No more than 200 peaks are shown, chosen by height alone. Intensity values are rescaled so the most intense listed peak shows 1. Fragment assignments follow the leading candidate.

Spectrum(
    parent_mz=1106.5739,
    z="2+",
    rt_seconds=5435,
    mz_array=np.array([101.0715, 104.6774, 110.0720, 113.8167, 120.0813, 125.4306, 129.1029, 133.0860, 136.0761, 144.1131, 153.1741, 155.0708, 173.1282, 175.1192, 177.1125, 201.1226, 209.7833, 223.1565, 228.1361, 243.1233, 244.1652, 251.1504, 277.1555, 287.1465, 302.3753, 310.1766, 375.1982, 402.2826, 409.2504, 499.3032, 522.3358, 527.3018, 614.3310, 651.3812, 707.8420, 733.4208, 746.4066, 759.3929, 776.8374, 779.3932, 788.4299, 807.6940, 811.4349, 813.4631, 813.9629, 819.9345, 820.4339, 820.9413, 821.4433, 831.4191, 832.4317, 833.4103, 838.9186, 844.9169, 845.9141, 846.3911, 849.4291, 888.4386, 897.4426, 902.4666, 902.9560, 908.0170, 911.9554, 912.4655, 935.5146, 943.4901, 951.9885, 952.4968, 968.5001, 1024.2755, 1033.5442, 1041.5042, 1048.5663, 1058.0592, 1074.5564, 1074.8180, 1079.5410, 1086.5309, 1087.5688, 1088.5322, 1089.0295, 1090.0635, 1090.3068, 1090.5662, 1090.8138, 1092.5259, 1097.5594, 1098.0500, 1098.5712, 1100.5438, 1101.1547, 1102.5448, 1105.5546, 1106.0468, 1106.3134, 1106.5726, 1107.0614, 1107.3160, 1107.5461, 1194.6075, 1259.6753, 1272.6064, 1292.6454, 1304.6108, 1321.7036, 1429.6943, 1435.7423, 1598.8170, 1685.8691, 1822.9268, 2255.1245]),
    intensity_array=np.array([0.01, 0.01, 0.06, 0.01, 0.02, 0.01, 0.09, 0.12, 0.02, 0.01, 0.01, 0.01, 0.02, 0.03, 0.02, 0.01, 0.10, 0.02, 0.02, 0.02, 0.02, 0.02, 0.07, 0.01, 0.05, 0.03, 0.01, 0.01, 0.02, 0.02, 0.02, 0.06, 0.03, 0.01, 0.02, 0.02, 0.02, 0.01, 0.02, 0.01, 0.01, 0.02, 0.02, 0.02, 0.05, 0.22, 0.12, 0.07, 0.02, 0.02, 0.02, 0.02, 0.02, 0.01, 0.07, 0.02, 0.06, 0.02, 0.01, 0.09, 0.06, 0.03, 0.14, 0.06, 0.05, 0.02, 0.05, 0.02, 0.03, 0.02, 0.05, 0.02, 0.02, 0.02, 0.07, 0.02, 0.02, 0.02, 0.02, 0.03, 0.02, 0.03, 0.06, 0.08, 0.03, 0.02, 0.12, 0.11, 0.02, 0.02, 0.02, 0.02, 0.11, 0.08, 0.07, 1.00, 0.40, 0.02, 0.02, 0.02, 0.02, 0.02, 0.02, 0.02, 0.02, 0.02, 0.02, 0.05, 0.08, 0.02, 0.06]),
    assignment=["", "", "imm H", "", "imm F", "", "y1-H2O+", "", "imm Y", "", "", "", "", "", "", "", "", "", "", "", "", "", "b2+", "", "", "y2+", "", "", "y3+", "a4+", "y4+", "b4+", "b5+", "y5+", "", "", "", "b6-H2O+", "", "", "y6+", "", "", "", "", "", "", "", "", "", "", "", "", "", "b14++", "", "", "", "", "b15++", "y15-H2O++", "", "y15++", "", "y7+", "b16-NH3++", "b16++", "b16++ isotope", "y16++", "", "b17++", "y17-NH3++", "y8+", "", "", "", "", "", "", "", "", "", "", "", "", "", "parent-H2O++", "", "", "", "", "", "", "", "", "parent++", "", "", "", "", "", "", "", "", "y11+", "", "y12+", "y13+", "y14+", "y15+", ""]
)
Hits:
1. IYIHSYNTATIFHELVYK, 0.99
Theoretical neutral mass: 2211.1364 Da
Explained intensity: 45%
Cleavages seen: 14 of 17
Neutral mass: 2211.133 Da
Order not shown by the fragments: I1-Y2, T8-T10

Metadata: Source organism: Homo sapiens. Sample conditions: material: cultured breast cancer cells. The digesting enzyme was trypsin. The experiment used HCD for fragmentation.